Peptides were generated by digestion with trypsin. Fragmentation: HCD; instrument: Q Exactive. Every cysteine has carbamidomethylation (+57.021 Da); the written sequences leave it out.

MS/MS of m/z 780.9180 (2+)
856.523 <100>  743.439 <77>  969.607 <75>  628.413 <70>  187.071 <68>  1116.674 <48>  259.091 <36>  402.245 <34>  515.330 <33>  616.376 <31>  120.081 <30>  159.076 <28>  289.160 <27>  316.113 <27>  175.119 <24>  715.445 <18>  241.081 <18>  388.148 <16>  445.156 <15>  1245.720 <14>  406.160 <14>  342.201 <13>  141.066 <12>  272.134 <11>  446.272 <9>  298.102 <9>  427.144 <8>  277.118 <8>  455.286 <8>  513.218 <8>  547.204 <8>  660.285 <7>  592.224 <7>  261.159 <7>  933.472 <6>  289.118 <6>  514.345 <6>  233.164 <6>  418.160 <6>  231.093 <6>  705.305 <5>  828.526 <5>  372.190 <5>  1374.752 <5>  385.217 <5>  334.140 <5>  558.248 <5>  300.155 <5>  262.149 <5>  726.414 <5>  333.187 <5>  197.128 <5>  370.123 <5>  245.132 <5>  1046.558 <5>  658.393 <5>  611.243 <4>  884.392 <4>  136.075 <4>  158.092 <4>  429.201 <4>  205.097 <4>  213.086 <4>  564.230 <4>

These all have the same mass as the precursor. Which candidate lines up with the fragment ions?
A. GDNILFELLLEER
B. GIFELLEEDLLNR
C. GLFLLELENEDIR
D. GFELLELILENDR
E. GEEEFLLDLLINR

(E)

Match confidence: high, 99%
Identified fragments: [(120.08, "immonium F"), (158.09, "y1-17"), (159.08, "a2"), (175.12, "y1"), (187.07, "b2"), (233.16, "int FL-28"), (241.08, "int EE-18"), (259.09, "int EE"), (261.16, "int FL"), (272.13, "y2-17"), (277.12, "int EF"), (289.16, "y2"), (298.10, "b3-18"), (316.11, "b3"), (342.20, "int LLD"), (385.22, "y3-17"), (388.15, "int EEF-18"), (402.25, "y3"), (406.16, "int EEF"), (427.14, "b4-18"), (445.16, "b4"), (455.29, "int LLDL"), (515.33, "y4"), (564.23, "a5"), (592.22, "b5"), (628.41, "y5"), (705.31, "b6"), (726.41, "y6-17"), (743.44, "y6"), (856.52, "y7"), (969.61, "y8"), (1116.67, "y9"), (1245.72, "y10"), (1374.75, "y11")]